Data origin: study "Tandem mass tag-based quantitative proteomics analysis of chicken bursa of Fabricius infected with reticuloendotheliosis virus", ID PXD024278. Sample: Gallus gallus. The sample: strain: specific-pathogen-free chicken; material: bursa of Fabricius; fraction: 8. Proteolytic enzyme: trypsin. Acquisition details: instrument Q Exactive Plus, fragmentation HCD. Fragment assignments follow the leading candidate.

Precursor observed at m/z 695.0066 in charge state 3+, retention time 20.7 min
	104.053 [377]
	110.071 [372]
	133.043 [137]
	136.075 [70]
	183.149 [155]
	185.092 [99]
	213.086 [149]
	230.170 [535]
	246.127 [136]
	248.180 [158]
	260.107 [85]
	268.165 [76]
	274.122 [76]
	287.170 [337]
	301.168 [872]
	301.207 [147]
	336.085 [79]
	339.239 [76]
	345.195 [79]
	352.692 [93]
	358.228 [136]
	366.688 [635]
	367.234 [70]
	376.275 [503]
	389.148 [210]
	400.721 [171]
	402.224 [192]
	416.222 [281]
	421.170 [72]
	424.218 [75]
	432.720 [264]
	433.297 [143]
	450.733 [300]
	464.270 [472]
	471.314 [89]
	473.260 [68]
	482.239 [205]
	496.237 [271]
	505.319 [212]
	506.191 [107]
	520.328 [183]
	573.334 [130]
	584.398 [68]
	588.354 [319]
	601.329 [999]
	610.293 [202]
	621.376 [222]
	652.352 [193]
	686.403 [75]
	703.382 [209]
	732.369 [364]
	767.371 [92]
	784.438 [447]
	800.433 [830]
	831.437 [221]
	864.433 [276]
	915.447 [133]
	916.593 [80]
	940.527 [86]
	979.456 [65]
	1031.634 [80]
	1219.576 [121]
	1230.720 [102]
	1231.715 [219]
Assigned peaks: [(376.28, "y1"), (505.32, "y2"), (652.35, "y3"), (864.43, "y5"), (432.72, "y5++"), (979.46, "y6"), (301.21, "b1"), (464.27, "b2"), (601.33, "b3"), (301.17, "b3++"), (732.37, "b4"), (366.69, "b4++"), (831.44, "b5"), (416.22, "b5++"), (496.24, "b6++"), (1219.58, "b8"), (610.29, "b8++"), (588.35, "y3-CH4SO"), (703.38, "y4-CH4SO"), (800.43, "y5-CH4SO"), (400.72, "y5-CH4SO++"), (573.33, "a3"), (185.09, "int(DP-CO)"), (213.09, "int(DP)"), (246.13, "int(C[Carbamidomethyl]L-CO)"), (260.11, "int(VC[Carbamidomethyl])"), (274.12, "int(C[Carbamidomethyl]L)"), (389.15, "int(C[Carbamidomethyl]LD)"), (104.05, "imm. M"), (110.07, "imm. H"), (133.04, "imm. C(cam)"), (136.08, "imm. Y"), (230.17, "intact tag")]
Assignment: [TMT6plex]-AYHMVC[Carbamidomethyl]LDPDM[Oxidation]EK[TMT6plex]
Certainty: 99%
Elemental formula: C84[13C]8H145N19[15N]2O27S3
Error: -0.5 ppm
Protein match: Chromodomain-helicase-DNA-binding protein 4 (CHD4, A0A8V0ZGB8)
Protein positions: 385-397
Taxon: Gallus gallus
Measured neutral mass: 2081.998 Da
Order taken from the database: P9-D10